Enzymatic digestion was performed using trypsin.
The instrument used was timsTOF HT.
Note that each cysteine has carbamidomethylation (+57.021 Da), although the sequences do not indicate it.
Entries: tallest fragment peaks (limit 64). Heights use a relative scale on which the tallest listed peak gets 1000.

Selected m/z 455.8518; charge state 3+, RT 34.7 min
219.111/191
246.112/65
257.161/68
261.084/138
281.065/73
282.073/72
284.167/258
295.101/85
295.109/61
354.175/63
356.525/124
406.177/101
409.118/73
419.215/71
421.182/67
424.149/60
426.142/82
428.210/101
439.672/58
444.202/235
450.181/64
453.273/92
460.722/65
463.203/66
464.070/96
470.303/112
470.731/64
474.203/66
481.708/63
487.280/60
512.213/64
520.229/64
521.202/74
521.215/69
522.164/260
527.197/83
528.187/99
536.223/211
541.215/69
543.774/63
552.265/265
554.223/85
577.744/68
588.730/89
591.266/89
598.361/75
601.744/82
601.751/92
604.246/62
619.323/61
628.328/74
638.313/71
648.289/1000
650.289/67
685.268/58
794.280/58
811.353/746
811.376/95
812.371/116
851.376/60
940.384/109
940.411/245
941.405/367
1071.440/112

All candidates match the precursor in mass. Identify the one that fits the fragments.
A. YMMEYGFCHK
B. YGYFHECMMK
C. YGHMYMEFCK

Which one? A, YMMEYGFCHK.

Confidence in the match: 99%
Marked peaks:
* 284.167 = y2
* 444.202 = y3
* 591.266 = y4
* 648.289 = y5
* 811.353 = y6
* 406.177 = y6++
* 940.411 = y7
* 1071.440 = y8
* 536.223 = y8++
* 601.744 = y9++
* 295.109 = b2
* 450.181 = precursor-NH3+++
* 424.149 = internal-MEY
* 528.187 = internal-YGFC